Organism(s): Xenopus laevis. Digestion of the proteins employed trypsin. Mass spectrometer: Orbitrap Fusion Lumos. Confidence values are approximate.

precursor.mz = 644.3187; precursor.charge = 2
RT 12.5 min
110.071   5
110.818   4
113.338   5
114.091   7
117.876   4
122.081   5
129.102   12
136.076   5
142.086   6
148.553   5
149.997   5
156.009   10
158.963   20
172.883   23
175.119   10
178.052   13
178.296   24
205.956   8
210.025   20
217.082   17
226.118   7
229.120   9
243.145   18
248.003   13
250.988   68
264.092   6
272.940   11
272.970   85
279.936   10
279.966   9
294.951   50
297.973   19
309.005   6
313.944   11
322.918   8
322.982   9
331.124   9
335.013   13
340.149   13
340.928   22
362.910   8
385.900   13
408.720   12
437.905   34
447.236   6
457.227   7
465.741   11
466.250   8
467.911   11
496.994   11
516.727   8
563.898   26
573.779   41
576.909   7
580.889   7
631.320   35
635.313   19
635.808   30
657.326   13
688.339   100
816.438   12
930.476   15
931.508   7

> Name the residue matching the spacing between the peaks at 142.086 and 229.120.
They sit 87.034 apart, and that matches serine (S) (residue mass 87.032).

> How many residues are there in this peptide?
Peptide length = 12 residues.

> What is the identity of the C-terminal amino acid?
R, arginine.

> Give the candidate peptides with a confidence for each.
[Acetyl]-VSENKGPSGQSR (99%)

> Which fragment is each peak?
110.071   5 [?]
110.818   4 [?]
113.338   5 [?]
114.091   7 [a1]
117.876   4 [?]
122.081   5 [?]
129.102   12 [?]
136.076   5 [?]
142.086   6 [b1]
148.553   5 [?]
149.997   5 [?]
156.009   10 [?]
158.963   20 [?]
172.883   23 [?]
175.119   10 [y1]
178.052   13 [?]
178.296   24 [?]
205.956   8 [?]
210.025   20 [?]
217.082   17 [?]
226.118   7 [?]
229.120   9 [b2]
243.145   18 [?]
248.003   13 [?]
250.988   68 [?]
264.092   6 [?]
272.940   11 [?]
272.970   85 [?]
279.936   10 [?]
279.966   9 [?]
294.951   50 [?]
297.973   19 [?]
309.005   6 [?]
313.944   11 [?]
322.918   8 [?]
322.982   9 [?]
331.124   9 [int. SEN]
335.013   13 [?]
340.149   13 [b3-H2O]
340.928   22 [?]
362.910   8 [?]
385.900   13 [?]
408.720   12 [y8 2+]
437.905   34 [?]
447.236   6 [y4]
457.227   7 [y9-NH3 2+]
465.741   11 [y9 2+]
466.250   8 [?]
467.911   11 [?]
496.994   11 [?]
516.727   8 [?]
563.898   26 [?]
573.779   41 [y11 2+]
576.909   7 [?]
580.889   7 [?]
631.320   35 [y6]
635.313   19 [p-H2O 2+]
635.808   30 [p-NH3 2+]
657.326   13 [b6]
688.339   100 [y7]
816.438   12 [y8]
930.476   15 [y9]
931.508   7 [?]